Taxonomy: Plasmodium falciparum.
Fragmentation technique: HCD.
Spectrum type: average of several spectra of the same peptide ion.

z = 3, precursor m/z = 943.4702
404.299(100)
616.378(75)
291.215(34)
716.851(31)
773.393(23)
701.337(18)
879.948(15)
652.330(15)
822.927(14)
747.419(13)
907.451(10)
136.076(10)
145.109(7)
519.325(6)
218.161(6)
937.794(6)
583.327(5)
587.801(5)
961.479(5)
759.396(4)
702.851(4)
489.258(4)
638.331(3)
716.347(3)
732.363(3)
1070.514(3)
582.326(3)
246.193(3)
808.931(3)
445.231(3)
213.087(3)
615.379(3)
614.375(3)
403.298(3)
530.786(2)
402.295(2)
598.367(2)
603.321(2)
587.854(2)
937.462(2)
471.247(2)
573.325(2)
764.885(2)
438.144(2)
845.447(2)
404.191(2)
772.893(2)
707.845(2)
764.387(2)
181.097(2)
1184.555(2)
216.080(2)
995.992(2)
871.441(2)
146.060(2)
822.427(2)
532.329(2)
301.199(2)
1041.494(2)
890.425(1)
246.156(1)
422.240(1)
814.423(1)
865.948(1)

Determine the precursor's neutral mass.
Computed: 2827.389 Da. Method: (m/z − 1.00728) × 3.

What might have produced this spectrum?
[+144.1021]-TWGPDSK[+144.1021]NEELVNYC[+57.0215]MPDIK[+144.1021]
Conf.: 0.99

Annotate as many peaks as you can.
404.30 -> y2; 616.38 -> y4; 291.22 -> y1; 716.85 -> b10++; 773.39 -> b11++; 701.34 -> b5; 879.95 -> b13++; 652.33 -> b9++; 822.93 -> b12++; 747.42 -> y5; 907.45 -> y6; 136.08 -> imm Y; 145.11 -> cleaved tag; 519.33 -> y3; 218.16 -> a1; 937.79 -> p-NH3+++; 961.48 -> b14++; 489.26 -> b3; 1070.51 -> y7; 213.09 -> int(PD); 530.79 -> b7++; 598.37 -> y4-H2O; 603.32 -> int(SK[+144.1021]NE); 937.46 -> p-H2O+++; 471.25 -> b3-H2O; 764.89 -> b11-NH3++; 438.14 -> int(NYC[+57.0215]); 707.85 -> b10-H2O++; 764.39 -> b11-H2O++; 1184.56 -> y8; 871.44 -> b13-NH3++; 1041.49 -> b15++; 890.43 -> y6-NH3; 246.16 -> b1